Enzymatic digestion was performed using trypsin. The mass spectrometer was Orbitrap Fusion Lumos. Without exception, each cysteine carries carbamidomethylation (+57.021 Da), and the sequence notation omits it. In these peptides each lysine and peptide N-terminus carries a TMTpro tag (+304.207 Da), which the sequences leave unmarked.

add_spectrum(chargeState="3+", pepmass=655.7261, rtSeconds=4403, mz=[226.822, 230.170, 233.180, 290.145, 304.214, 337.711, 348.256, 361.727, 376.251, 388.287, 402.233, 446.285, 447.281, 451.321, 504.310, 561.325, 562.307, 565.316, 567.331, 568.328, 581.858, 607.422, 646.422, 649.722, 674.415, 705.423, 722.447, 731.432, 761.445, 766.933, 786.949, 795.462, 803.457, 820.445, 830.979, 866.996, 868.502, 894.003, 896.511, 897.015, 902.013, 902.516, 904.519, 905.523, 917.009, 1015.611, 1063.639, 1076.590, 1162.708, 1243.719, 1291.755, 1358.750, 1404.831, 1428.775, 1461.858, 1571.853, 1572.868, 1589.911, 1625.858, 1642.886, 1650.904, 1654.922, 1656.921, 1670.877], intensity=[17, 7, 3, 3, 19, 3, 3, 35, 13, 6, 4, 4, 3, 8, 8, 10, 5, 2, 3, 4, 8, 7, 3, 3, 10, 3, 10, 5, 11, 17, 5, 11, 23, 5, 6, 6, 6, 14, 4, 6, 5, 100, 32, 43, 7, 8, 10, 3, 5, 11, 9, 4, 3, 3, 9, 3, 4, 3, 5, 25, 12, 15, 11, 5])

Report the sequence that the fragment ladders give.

From precursor m/z 655.7261 and charge 3+, the neutral mass comes to 1964.156 Da.

Stepping through the y ions from the C-terminus, beginning from water plus a proton (19.018):
y1 451.321: +432.303 = K(+304.21)
y2 607.422: +156.101 = R
y3 722.447: +115.025 = D
y 1063.639: +341.192 = an unassigned stretch
y 1162.708: +99.069 = V
y 1291.755: +129.047 = E
y 1404.831: +113.076 = L/I
y 1461.858: +57.027 = G
y 1589.911: +128.053 = Q
The gap from the last y ion to the whole peptide (MH+) is 375.25, which corresponds to A with the terminal +304.21

b series read N-terminus first; origin at a proton (1.007):
b1 376.251: +375.244 = A with the terminal +304.21
b2 504.310: +128.059 = Q
b4 674.415: +170.105 = maybe A + V, or G + L/I; order not shown
b5 803.457: +129.042 = E
b7 1015.611: +212.154 = maybe L/I + V; order not shown
b9 1243.719: +228.108 = maybe D + L/I, or E + V, or M + P; order not shown
b10 1358.750: +115.031 = D
Step from the last b ion to MH+ less water: 588.40 = maybe K(+304.21) + R; order not shown

Given the precursor mass, the b ion at 1015.611 and the y ion at 1063.639 break bonds that are 113.08 apart: L/I

These singly charged ions give only part of the sequence: AQGLEVL[gap 228.108]DRK. Read L as L or I.

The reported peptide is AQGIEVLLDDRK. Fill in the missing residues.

Gap 228.108 -> LD (228.111)
Total: 1964.155 Da calculated, 1964.156 Da from the precursor.

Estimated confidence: near certain
Fragment assignments: 304.214 (y2(2+)), 348.256 (a1), 361.727 (y3(2+)), 376.251 (b1), 451.321 (y1), 504.310 (b2), 581.858 (y7(2+)), 607.422 (y2), 646.422 (a4), 649.722 (parent-H2O(3+)), 674.415 (b4), 705.423 (y3-NH3), 722.447 (y3), 731.432 (y10(2+)), 786.949 (y11-NH3(2+)), 795.462 (y11(2+)), 803.457 (b5), 820.445 (y4-NH3), 1015.611 (b7), 1063.639 (y6), 1162.708 (y7), 1243.719 (b9), 1291.755 (y8), 1358.750 (b10), 1404.831 (y9), 1461.858 (y10), 1589.911 (y11)